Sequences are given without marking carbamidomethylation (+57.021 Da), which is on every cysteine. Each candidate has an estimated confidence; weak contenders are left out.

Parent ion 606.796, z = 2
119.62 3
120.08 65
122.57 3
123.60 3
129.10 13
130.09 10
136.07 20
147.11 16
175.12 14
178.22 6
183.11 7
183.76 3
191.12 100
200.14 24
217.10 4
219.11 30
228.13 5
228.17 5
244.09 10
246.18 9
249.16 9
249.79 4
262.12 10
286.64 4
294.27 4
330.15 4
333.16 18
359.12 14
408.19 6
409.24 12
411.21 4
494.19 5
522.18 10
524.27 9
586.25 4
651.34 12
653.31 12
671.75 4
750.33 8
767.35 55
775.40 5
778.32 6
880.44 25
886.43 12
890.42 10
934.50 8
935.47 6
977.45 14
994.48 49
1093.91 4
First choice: AFNINEDYVK (confidence 99%)
Modified residues: none; Molecular formula: C55H81N13O18; Share of listed intensity explained: 78%; Bond coverage: 8 of 9; Source protein: ATP-binding protein (Fjoh_3012, A5FFI7); Protein positions: 250-259; Organism: Flavobacterium johnsoniae; Observed mass: 1211.577 Da; Order not shown by the fragments: A1-F2
What each peak is: 120.08 [immonium F] | 129.10 [y1-H2O] | 130.09 [y1-NH3] | 136.07 [immonium Y] | 147.11 [y1] | 191.12 [a2] | 200.14 [int NI-CO] | 219.11 [b2] | 228.13 [int NI] | 228.17 [y2-H2O] | 244.09 [int NE] | 246.18 [y2] | 262.12 [int FN] | 333.16 [b3] | 359.12 [int NED] | 409.24 [y3] | 522.18 [int NEDY] | 524.27 [y4] | 653.31 [y5] | 750.33 [y6-NH3] | 767.35 [y6] | 880.44 [y7] | 977.45 [y8-NH3] | 994.48 [y8]

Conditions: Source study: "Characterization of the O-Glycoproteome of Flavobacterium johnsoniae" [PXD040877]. Organism: Flavobacterium johnsoniae UW101. Experimental condition: strain: UW101; extract: SDS-PAGE gel bands, trypsin digest. Cleavage enzyme: trypsin. Instrument of acquisition: Orbitrap Fusion Lumos.